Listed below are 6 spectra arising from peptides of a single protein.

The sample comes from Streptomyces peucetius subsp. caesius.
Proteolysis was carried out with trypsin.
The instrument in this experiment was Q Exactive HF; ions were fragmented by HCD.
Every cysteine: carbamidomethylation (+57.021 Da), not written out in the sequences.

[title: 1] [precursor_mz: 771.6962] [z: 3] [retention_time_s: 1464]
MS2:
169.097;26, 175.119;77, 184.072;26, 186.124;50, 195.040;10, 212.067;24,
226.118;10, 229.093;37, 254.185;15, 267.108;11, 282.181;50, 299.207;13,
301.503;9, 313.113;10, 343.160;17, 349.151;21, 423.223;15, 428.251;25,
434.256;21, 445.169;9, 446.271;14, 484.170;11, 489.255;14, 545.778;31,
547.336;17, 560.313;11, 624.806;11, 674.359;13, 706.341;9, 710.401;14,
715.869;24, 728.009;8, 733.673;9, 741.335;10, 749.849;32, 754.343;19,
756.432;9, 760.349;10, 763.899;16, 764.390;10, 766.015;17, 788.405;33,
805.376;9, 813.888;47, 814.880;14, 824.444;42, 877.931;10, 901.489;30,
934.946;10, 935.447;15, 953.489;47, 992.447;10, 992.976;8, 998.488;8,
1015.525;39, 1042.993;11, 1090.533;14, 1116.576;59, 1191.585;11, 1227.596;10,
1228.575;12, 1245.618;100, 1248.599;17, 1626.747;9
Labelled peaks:
y1 175.119
y3 434.256
y4 547.336
y5 710.401
y6 824.444
y7 953.489
y8 1090.533
y8^2+ 545.778
y9 1191.585
y10 1248.599
y10^2+ 624.806
y11^2+ 706.341
y12^2+ 749.849
y14 1626.747
y14^2+ 813.888
y15^2+ 877.931
y16^2+ 934.946
y18^2+ 1042.993
y19^3+ 733.673
b2 229.093
b4 445.169
y12-NH3^2+ 741.335
y14-NH3^2+ 805.376
b2-NH3 212.067
b3-NH3 313.113
parent-NH3^3+ 766.015
int. KG 186.124
int. HE 267.108
y16^2+ 13C 935.447
Putative peptide: NNTDNKGASYGTHENYLMKR
Assignment confidence: very strong

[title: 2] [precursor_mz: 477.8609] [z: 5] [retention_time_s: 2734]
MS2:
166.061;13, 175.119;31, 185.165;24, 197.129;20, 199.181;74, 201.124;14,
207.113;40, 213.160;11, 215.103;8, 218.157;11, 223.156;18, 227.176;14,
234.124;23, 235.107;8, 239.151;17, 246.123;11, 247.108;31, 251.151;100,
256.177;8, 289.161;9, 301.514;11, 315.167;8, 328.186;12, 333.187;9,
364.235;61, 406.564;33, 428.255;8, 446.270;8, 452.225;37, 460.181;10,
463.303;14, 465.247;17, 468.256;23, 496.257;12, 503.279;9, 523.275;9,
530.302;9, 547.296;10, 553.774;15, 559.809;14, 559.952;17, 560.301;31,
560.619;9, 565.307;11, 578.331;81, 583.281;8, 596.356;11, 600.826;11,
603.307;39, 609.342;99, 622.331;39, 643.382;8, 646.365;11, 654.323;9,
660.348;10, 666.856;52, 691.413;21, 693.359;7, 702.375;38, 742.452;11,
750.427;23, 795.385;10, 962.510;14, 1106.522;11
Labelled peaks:
y1 175.119
y2 289.161
y3 452.225
y4 565.307
y5 622.331
y6 750.427
y8 962.510
y9^2+ 559.809
y10^2+ 609.342
y10^3+ 406.564
y11^2+ 666.856
y12^2+ 702.375
b2 251.151
b3 364.235
b4 463.303
b5 578.331
b6 691.413
y4-H2O 547.296
y10-NH3^2+ 600.826
a2 223.156
int. LV-CO 185.165
int. YA-CO 207.113
int. LV 213.160
int. VD 215.103
int. YA 235.107
int. VR 256.177
int. LVD 328.186
int. HLVD 465.247
int. DVRP 468.256
Putative peptide: LHLVDLQYADVRPDKGLYNR
Assignment confidence: very strong

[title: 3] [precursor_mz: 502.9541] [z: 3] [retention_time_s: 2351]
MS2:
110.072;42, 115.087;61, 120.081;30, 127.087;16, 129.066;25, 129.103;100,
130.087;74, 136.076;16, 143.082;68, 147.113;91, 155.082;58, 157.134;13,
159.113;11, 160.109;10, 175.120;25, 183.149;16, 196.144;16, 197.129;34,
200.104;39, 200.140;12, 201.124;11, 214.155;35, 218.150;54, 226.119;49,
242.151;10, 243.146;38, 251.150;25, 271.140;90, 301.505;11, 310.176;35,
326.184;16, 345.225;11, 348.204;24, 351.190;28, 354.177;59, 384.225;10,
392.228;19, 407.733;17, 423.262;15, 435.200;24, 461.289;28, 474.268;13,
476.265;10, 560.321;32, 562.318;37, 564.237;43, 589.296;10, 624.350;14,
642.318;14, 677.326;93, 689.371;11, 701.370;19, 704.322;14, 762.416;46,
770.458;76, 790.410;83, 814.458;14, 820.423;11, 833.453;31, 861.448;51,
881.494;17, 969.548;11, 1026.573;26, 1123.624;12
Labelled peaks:
y1 147.113
y2 310.176
y3 423.262
y4 560.321
y6 770.458
y8 969.548
y9 1026.573
y10 1123.624
y10^2+ 562.318
b2 143.082
b3 271.140
b4 384.225
y1-H2O 129.103
y1-NH3 130.087
y7-NH3 881.494
a2 115.087
a3 243.146
int. PGA 226.119
int. PIH 348.204
int. PGAQ 354.177
int. PIHL 461.289
int. QPIH 476.265
int. PIHLY 624.350
Imm-H 110.072
Imm-Y 136.076
Putative peptide: AAQLPGAQPIHLYK
Assignment confidence: very strong

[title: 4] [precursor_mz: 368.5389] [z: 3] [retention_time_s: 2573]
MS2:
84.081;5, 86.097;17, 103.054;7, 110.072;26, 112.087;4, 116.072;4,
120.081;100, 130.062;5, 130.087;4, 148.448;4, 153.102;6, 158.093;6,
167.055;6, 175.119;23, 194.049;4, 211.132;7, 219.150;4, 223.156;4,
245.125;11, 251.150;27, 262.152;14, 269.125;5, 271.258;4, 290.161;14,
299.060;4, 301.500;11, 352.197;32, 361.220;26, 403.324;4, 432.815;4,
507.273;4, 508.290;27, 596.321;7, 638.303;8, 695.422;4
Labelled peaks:
y1 175.119
y2 262.152
y3 361.220
y4 508.290
b2 251.150
b3 352.197
b5 596.321
y1-NH3 158.093
y2-NH3 245.125
a2 223.156
Imm-L/I 86.097
Imm-H 110.072
Imm-R-NH3 112.087
Imm-F 120.081
Putative peptide: HLTPFFVSR
Assignment confidence: very strong

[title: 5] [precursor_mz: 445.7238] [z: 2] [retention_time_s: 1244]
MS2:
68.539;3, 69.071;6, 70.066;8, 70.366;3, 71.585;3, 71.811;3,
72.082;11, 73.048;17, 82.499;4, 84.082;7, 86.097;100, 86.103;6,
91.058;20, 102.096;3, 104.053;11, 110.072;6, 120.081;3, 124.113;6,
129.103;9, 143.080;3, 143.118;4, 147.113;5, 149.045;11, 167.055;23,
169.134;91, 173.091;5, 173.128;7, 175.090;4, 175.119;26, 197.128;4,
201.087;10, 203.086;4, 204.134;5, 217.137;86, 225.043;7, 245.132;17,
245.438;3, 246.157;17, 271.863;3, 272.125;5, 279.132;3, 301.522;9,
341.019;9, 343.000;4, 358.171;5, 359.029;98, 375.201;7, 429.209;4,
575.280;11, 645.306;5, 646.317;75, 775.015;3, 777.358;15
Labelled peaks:
y1 175.119
y3 375.201
y5 575.280
y6 646.317
y7 777.358
b2 245.132
y3-NH3 358.171
y4-NH3 429.209
a2 217.137
int. AA 143.080
int. AE-CO 173.091
int. MA-CO 175.090
int. AE 201.087
int. MA 203.086
int. AEA 272.125
Imm-L/I 86.097
Imm-M 104.053
Putative peptide: IMAEAAER
Assignment confidence: very strong

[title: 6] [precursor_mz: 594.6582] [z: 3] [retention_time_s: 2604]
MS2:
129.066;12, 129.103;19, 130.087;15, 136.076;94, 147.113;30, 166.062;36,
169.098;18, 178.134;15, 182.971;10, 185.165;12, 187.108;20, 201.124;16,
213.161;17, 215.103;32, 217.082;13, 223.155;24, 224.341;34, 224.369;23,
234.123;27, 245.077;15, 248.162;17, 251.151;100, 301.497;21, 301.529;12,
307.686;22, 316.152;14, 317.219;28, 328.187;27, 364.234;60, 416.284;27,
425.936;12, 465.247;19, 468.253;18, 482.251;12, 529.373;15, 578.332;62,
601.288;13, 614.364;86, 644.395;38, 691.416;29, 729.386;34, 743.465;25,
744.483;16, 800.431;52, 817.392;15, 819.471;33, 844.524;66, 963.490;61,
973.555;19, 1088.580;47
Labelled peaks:
y1 147.113
y5 614.364
y5^2+ 307.686
y6 729.386
y7 800.431
y8 963.490
y8^2+ 482.251
b2 251.151
b3 364.234
b5 578.332
b6 691.416
b7 819.471
y1-H2O 129.103
y1-NH3 130.087
a2 223.155
int. LV-CO 185.165
int. VD-CO 187.108
int. LV 213.161
int. VD 215.103
int. LVD 328.187
int. HLVD 465.247
Imm-Y 136.076
Putative peptide: LHLVDLQYADVRPDK
Assignment confidence: very strong

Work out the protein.
Depupylase/deamidase Dop (dop, A0ABY6IHC8).

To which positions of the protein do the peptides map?
IMAEAAER (116-123), AAQLPGAQPIHLYK (124-137), NNTDNKGASYGTHENYLMKR (138-157), HLTPFFVSR (167-175), LHLVDLQYADVRPDK (381-395), LHLVDLQYADVRPDKGLYNR (381-400).

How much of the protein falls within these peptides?
Coverage 14% (71/497 residues).